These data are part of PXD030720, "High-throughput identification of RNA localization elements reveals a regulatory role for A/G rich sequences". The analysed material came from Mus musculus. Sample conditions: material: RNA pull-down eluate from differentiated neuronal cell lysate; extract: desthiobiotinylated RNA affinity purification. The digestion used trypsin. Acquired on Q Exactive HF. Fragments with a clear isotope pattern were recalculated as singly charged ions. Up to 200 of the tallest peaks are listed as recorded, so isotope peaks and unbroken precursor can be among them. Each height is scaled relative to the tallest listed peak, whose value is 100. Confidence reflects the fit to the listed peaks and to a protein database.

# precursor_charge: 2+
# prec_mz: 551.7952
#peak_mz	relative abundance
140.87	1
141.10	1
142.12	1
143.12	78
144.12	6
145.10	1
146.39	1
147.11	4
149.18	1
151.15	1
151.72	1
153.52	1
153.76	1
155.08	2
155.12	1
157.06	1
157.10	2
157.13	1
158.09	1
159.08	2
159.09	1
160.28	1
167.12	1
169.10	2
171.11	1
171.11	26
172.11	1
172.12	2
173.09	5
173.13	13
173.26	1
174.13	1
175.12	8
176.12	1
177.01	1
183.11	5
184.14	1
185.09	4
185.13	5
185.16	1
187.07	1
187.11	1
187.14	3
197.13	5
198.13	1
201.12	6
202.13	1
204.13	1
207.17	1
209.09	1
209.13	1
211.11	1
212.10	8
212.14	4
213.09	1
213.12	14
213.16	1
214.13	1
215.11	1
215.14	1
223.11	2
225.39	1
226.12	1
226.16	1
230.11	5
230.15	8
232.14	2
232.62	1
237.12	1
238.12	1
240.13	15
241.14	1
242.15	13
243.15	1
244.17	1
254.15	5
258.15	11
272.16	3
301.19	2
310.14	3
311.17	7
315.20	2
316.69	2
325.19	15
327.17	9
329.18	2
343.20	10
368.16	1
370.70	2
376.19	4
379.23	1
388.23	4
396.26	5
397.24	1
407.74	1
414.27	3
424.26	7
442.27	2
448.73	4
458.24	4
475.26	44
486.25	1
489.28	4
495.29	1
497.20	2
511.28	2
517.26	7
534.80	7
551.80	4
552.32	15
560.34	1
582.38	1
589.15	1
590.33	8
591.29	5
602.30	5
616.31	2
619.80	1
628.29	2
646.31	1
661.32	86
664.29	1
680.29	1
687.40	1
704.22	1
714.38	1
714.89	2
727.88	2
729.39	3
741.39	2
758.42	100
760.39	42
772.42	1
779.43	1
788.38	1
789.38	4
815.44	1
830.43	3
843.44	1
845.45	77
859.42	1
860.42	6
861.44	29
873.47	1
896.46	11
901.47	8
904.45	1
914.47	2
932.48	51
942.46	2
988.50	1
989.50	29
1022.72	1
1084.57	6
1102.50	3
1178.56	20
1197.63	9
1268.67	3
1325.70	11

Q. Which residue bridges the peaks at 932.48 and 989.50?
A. Subtraction gives 57.02, which matches the residue mass of glycine (G) (57.02).

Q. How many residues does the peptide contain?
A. It contains 12 residues.

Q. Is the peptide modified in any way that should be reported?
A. No, none to report.

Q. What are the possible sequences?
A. {"LGATVADSGVGR": "99%"}

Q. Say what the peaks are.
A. y1 (175.12), y2 (232.14), y4 (388.23), y5 (475.26), y7 (661.32), y8 (760.39), y9 (861.44), y10 (932.48), y11 (989.50), b2 (171.11), b3 (242.15), b4 (343.20), b5 (442.27), y1-17 (158.09), y2-17 (215.11), y5-17 (458.24), y9-18 (843.44), y10-18 (914.47), y11-18^2+ (486.25), b4-18 (325.19), b5-18 (424.26), b6-18 (495.29), a2 (143.12), a4 (315.20), a5 (414.27), prec^2+ (551.80), int(AT-28) (145.10), int(AT-18) (155.08), int(GV) (157.10), int(AD-28) (159.08), int(AT) (173.09), int(TV-28) (173.13), int(TV-18) (183.11), int(AD) (187.07), int(TV) (201.12), int(GAT-18) (212.10), int(GAT) (230.11), int(ATV-18) (254.15), int(ATV) (272.16), int(GATV) (329.18), a2 13C (144.12), b2 13C (172.12), int(TV-28) 13C (174.13), int(TV) 13C (202.13), b3 13C (243.15)

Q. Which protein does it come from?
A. Serine/threonine-protein kinase WNK1 (Wnk1, P83741), residues 37 to 48.

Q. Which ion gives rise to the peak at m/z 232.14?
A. m/z 232.14 is identified as y2, representing the last 2 residues (GR), charge 1+.